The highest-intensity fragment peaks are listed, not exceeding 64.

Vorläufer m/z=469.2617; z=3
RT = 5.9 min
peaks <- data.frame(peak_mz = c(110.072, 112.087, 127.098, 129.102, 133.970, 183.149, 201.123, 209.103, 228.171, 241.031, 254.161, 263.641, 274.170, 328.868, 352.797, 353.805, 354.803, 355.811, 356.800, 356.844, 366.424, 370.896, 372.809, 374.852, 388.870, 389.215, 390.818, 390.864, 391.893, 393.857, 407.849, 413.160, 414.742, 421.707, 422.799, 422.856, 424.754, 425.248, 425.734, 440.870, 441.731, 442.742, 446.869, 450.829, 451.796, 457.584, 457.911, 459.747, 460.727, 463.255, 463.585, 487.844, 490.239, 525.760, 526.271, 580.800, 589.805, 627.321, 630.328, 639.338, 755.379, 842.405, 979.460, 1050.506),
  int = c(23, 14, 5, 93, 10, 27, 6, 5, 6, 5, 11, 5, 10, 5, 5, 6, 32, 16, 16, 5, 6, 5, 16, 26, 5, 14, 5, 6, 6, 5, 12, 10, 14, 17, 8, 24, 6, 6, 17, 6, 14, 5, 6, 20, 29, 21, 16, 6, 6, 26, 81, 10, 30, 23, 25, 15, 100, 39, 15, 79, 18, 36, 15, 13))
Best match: KVKAHSQTHRVD
Match confidence: confident
Theoretical neutral mass: 1404.7586 Da | Backbone bonds with an ion: 9 of 11
Fragment matches: {"110.072": "imm H", "112.087": "imm R-NH3", "209.103": "AH internal", "228.171": "b(2)", "263.641": "y(4)^2+", "274.170": "b(5)-NH3^2+", "389.215": "y(3)", "421.707": "y(7)^2+", "463.255": "p-H2O^3+", "463.585": "p-NH3^3+", "490.239": "y(8)^2+", "525.760": "y(9)^2+", "526.271": "y(4)", "580.800": "y(10)-H2O^2+", "589.805": "y(10)^2+", "627.321": "y(5)", "630.328": "y(11)-H2O^2+", "639.338": "y(11)^2+", "755.379": "y(6)", "842.405": "y(7)", "979.460": "y(8)", "1050.506": "y(9)"}

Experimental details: organism=Homo sapiens. Sample details: strain: JY; material: cells; extract: HLA class I bound peptides (immunoprecipitation); method: Q Exactive. The technique used to fragment the peptides was HCD.